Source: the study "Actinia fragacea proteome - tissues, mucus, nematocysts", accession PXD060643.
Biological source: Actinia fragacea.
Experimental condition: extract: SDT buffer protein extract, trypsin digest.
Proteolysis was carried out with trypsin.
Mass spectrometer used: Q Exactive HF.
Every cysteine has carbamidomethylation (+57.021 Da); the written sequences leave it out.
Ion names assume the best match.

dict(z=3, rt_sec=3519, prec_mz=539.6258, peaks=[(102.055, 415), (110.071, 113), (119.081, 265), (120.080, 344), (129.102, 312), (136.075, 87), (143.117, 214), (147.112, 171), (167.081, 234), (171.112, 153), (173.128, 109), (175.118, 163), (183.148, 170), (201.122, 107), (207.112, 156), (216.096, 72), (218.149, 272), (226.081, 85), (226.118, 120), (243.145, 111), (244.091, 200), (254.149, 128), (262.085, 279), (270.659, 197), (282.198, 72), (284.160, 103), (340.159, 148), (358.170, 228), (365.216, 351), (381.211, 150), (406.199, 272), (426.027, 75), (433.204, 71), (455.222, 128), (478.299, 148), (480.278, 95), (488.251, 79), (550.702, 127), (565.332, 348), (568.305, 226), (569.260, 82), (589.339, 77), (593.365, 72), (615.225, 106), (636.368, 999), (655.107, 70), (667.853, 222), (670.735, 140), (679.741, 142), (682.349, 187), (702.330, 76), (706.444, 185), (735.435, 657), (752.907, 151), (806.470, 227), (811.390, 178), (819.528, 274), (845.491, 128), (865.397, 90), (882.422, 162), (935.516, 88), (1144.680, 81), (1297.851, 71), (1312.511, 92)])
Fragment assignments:
* 147.112 = y1+
* 218.149 = y2+
* 365.216 = y3+
* 478.299 = y4+
* 565.332 = y5+
* 636.368 = y6+
* 735.435 = y7+
* 806.470 = y8+
* 935.516 = y9+
* 243.145 = b2+
* 358.170 = b3+
* 455.222 = b4+
* 568.305 = b5+
* 682.349 = b6+
* 811.390 = b7+
* 406.199 = b7++
* 882.422 = b8+
* 129.102 = y1-H2O+
* 201.122 = y2-NH3+
* 226.118 = b2-NH3+
* 340.159 = b3-H2O+
* 865.397 = b8-NH3+
* 433.204 = b8-NH3++
* 143.117 = internal AV-CO
* 171.112 = internal AV
* 216.096 = internal NE-CO
* 226.081 = internal NE-H2O
* 244.091 = internal NE
* 102.055 = imm E
* 120.080 = imm F
Top candidate: NKDPINEAVASIFAK
Confidence: 0.99
Elemental formula: C72H117N19O23
Calculated mass: 1615.8570 Da
Share of listed intensity explained: 61%
Cleavages seen: 13 of 14
Protein: Myosin heavy chain, striated muscle-like isoform X1 (LOC116299520, A0A6P8IE54)
Location: 596-610
Order taken from the database: N1-K2